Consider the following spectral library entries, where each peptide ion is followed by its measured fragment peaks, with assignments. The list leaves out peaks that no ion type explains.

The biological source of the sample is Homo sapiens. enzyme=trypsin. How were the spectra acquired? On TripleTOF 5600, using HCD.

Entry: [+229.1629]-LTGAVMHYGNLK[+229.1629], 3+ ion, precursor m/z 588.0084
110.071 100 imm H
136.076 15 imm Y
230.170 70 cleaved tag
241.112 3 int MH-CO
269.107 5 int MH
273.135 9 int HY-CO
301.130 6 int HY
315.260 8 a1
335.135 3 int YGN
343.255 15 b1
376.277 45 y1
444.304 6 b2
470.272 4 b7 2+
473.325 3 a3
480.779 2 y6 2+
489.361 12 y2
501.325 18 b3
544.367 19 a4
572.362 84 b4
586.378 2 y3-NH3
603.404 9 y3
643.431 18 a5
660.425 43 y4
671.430 95 b5
774.476 7 a6
802.470 52 b6
823.488 32 y5
960.547 5 y6
Confidence: 99%

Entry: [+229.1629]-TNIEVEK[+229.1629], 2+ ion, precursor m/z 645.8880
230.170 100 cleaved tag
303.223 9 a1
331.219 13 b1
357.177 3 int NIE
376.277 24 y1
417.268 6 a2
427.252 3 b2-H2O
445.263 25 b2
505.320 9 y2
530.353 15 a3
558.347 10 b3
604.390 9 y3
659.395 8 a4
687.392 28 b4
715.421 2 y4-H2O
733.432 8 y4
758.464 3 a5
786.462 6 b5
846.524 3 y5
915.503 5 b6
960.557 2 y6
Confidence: 99%

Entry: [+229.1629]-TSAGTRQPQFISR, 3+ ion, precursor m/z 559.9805
112.087 20 imm R-NH3
120.080 25 imm F
158.092 24 y1-NH3
175.119 98 y1
226.118 24 int QP
230.170 75 cleaved tag
245.124 19 y2-NH3
262.150 16 y2
331.219 16 b1
402.233 34 b6 2+
418.250 25 b2
466.262 18 b7 2+
489.287 23 b3
522.305 23 y4
546.310 33 b4
578.818 56 b9 2+
619.360 13 a5
622.334 14 y11-NH3 2+
633.335 12 y5-NH3
647.353 13 b5
650.364 20 y5
652.354 31 b10 2+
674.358 14 y12 2+
730.396 19 y6-NH3
747.416 100 y6
786.431 25 b6-NH3
858.452 19 y7-NH3
875.470 25 y7
914.489 15 b7-NH3
1172.619 12 y10-NH3
Confidence: 99%